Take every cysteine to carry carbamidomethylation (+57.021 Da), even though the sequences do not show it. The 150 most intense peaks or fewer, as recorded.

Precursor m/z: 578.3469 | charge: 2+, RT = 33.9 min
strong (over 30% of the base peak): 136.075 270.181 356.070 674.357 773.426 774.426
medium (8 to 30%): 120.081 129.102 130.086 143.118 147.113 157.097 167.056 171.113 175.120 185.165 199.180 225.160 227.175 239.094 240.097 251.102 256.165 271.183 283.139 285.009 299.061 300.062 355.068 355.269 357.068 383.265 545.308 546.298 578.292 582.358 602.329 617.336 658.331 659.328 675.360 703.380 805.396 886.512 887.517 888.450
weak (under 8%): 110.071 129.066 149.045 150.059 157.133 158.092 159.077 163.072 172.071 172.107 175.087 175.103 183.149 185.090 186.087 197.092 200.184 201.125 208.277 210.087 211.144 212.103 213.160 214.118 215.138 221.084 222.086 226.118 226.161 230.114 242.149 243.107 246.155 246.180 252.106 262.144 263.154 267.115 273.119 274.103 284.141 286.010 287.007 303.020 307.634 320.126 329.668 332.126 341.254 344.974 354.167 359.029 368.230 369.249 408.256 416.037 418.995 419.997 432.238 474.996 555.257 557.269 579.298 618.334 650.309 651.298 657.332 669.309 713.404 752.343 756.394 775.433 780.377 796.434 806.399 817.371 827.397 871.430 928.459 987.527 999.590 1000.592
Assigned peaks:
* 175.120 = y1
* 246.155 = y2
* 546.298 = y5
* 617.336 = y6
* 674.357 = y7
* 773.426 = y8
* 886.512 = y9
* 999.590 = y10
* 157.097 = b2
* 270.181 = b3
* 383.265 = b4
* 158.092 = y1-NH3
* 657.332 = y7-NH3
* 756.394 = y8-NH3
* 129.102 = a2
* 355.269 = a4
* 243.107 = int GAN
* 273.119 = int ANS
* 271.183 = b3 iso1
* 618.334 = y6 iso1
* 675.360 = y7 iso1
* 774.426 = y8 iso1
* 775.433 = y8 iso2
* 887.517 = y9 iso1
* 1000.592 = y10 iso1
Assignment: GVLIVGANSVAR
Reliability: very high, 99%
Runners-up: n/a
Modifications: none
Molecular formula: C50H90N16O15
Mass error: +1.8 ppm
Explained intensity: 42%
Bond coverage: 8 of 11
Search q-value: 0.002

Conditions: The sample was digested using trypsin. Mass spectrometer: Q Exactive. Fragmentation method: HCD.